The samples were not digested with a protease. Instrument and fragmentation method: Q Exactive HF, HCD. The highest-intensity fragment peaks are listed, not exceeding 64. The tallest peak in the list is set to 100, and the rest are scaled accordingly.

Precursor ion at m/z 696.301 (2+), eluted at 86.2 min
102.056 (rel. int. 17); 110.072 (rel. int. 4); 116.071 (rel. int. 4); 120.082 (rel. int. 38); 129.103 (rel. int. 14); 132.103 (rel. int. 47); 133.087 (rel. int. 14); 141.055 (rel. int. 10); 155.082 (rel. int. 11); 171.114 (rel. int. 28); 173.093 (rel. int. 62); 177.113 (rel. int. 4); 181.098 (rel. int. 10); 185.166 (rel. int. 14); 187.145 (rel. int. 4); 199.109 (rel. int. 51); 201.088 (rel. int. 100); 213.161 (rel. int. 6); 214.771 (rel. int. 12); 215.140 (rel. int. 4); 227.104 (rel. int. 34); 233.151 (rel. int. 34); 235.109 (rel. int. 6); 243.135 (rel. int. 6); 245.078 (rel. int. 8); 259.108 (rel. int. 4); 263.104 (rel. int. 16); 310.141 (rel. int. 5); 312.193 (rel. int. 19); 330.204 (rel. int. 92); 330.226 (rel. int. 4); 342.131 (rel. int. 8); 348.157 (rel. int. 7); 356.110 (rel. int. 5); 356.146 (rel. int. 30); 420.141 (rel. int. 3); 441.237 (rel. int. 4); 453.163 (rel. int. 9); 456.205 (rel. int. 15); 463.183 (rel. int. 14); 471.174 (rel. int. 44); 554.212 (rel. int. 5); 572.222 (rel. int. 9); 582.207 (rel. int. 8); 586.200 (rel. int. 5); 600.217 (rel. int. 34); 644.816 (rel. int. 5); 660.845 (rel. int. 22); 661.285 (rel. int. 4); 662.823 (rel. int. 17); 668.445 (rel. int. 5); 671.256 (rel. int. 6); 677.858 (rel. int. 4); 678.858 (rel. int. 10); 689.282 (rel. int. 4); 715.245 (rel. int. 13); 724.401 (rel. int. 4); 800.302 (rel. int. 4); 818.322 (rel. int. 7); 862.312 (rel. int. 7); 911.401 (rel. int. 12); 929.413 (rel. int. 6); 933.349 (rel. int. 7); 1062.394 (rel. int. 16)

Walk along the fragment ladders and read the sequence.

Precursor m/z 696.301, charge 2+, neutral mass 1390.587 Da.

From a start of water plus a proton (19.018), the y ions read from the C-terminal end:
y1 132.103: +113.085 = L/I
y2 233.151: +101.048 = T
y3 330.204: +97.053 = P
y? 929.413: +599.209 = a gap that this step does not resolve
Taking the last y ion from MH+ leaves 462.18 = a gap that this step does not resolve

b series, reading in from the N-terminus, initial value a proton (1.007):
b2 201.088: +200.081 = tentatively A + E, or C + P, order unknown
b3 348.157: +147.069 = F
b4 463.183: +115.026 = D
b6 689.282: +226.099 = tentatively E + P, order unknown
b7 818.322: +129.040 = E
b8 933.349: +115.027 = D
b9 1062.394: +129.045 = E
From the last b ion to the whole peptide (MH+ - H2O): 311.19 = a gap that this step does not resolve

Reading, N- to C-terminus: <gap 200.081>FD<gap 226.099>EDEPTL (unresolved stretches are given as masses). Each L may be isoleucine.

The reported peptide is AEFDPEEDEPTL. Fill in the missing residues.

200.081 = AE (calculated 200.080)
226.099 = PE (calculated 226.095)
Total: 1390.578 Da calculated, 1390.587 Da from the precursor.

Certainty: 99%
What each peak is: 132.10 y1 +L; 233.15 y2 +T; 330.20 y3 +P; 929.41 y8; 201.09 b2 +AE; 348.16 b3 +F; 463.18 b4 +D; 689.28 b6 +PE; 818.32 b7 +E; 933.35 b8 +D; 1062.39 b9 +E; 215.14 y2-H2O; 312.19 y3-H2O; 441.24 y4-H2O; 911.40 y8-H2O; 173.09 a2; 661.29 a6; 171.11 int. PT-CO; 181.10 int. PT-H2O; 199.11 int. PT; 227.10 int. PE; 235.11 int. FD-CO; 245.08 int. ED; 263.10 int. FD; 342.13 int. DPE; 356.15 int. PEE; 471.17 int. DPEE; 600.22 int. PEEDE; 102.06 immonium E; 120.08 immonium F